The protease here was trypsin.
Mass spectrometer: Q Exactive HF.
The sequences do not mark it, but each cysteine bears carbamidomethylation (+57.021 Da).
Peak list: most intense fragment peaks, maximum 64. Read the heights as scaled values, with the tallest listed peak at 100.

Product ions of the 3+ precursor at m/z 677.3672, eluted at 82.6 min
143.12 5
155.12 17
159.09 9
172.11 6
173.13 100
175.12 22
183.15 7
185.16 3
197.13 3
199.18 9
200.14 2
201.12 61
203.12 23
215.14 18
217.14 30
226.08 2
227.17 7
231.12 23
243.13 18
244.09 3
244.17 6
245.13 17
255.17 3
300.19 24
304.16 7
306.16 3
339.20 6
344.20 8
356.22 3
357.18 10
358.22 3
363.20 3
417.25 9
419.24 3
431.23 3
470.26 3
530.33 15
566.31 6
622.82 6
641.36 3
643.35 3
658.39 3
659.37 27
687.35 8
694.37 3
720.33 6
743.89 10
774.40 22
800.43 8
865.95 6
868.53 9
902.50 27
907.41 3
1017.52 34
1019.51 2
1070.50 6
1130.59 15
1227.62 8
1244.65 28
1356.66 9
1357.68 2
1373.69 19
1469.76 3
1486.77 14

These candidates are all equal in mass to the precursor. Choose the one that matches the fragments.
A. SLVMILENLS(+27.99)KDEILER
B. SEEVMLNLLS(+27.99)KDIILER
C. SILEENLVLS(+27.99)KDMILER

A, namely SLVMILENLS(+27.99)KDEILER. b and y ions matched to peaks: 20 for A, 4 for B and 6 for C.

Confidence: fairly confident
Peaks accounted for:
173.13 a2
201.12 b2
1017.52 y8
217.14 int(MI-CO)
1244.65 y10
659.37 y5
902.50 y7
300.19 b3
203.12 int(VM-CO)
231.12 int(VM)
774.40 y6
175.12 y1
1373.69 y11
243.13 int(LE)
215.14 int(LE-CO)
245.13 int(MI)
1130.59 y9
530.33 y4
1486.77 y12
743.89 y12++
357.18 int(LEN)
417.25 y3
199.18 int(IL-CO)
1356.66 y11-NH3
1227.62 y10-NH3
344.20 int(LVM)
687.35 y11++
800.43 y13++
304.16 y2
227.17 int(IL)
865.95 y14++
622.82 y10++
358.22 int(MIL)
244.09 int(EN)
1469.76 y12-NH3
431.23 b4
356.22 int(ILE)
641.36 y5-H2O
226.08 int(EN-H2O)